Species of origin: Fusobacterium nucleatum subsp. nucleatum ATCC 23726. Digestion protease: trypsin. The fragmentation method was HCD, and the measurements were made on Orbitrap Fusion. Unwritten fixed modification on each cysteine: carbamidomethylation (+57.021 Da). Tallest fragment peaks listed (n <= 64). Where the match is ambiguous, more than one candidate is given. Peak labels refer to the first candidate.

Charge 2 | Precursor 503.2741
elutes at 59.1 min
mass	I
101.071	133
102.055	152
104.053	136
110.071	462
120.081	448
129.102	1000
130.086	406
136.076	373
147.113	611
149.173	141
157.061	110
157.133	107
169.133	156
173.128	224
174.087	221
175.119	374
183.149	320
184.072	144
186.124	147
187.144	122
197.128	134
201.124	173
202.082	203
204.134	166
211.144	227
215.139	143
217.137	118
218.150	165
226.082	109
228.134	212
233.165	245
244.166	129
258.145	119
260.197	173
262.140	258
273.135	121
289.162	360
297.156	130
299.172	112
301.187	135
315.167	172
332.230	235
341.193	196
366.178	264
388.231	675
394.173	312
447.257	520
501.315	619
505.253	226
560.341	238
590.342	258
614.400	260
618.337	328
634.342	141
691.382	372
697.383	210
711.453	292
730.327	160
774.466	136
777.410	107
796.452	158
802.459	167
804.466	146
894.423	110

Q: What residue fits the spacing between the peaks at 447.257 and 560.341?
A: Spacing 113.084 -> leucine or isoleucine (L/I), residue mass 113.084.

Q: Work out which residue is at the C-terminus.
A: Lysine, K.

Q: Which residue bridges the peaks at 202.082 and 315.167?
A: A residue mass of 113.084, that of leucine or isoleucine (L/I), matches the observed gap of 113.085.

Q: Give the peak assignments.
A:
147.113  y1 +K
332.230  y3 +GK
447.257  y4 +D
560.341  y5 +L
691.382  y6 +M
804.466  y7 +I
202.082  b2 +NS
315.167  b3 +I
129.102  y1-H2O
130.086  y1-NH3
184.072  b2-H2O
297.156  b3-H2O
174.087  a2
104.053  immonium M

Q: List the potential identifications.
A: NSIMLDGKK
ID confidence: confident